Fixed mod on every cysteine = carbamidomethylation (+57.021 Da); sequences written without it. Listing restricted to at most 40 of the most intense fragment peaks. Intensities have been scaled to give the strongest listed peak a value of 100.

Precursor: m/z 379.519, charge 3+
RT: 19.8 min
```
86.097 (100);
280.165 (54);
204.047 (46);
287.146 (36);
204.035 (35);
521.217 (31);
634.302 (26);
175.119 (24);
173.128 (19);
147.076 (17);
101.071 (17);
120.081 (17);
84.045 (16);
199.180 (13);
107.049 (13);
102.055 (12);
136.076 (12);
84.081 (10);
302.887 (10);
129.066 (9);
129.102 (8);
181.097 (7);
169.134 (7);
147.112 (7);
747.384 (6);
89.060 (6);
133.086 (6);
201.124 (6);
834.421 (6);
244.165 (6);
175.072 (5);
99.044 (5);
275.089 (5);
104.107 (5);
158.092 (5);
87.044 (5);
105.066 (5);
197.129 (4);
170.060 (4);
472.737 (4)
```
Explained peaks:
ion	m/z
y1	147.11
y5	521.22
y6	634.30
y7	747.38
y8	834.42
b2	175.07
y1-H2O	129.10
y9-H2O²⁺	472.74
a2	147.08
imm. Q-NH3	84.05
imm. K-NH3	84.08
imm. L/I	86.10
imm. Q	101.07
Assignment: SSQSLLDSDGK (confident, 99%)
Mods: none; Formula: C45H77N13O21; Calculated mass: 1135.5357 Da; Explained intensity: 40%; Precursor neutral mass: 1135.535 Da; Residues the ladder does not order: D7-G10

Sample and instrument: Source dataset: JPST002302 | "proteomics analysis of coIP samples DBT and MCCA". Material from Mus musculus was analysed. The sample: genotype: wild type; treatment: IgG control pull-down. Proteolysis was carried out with trypsin. For these measurements the instrument was Q Exactive and fragmentation was done by HCD.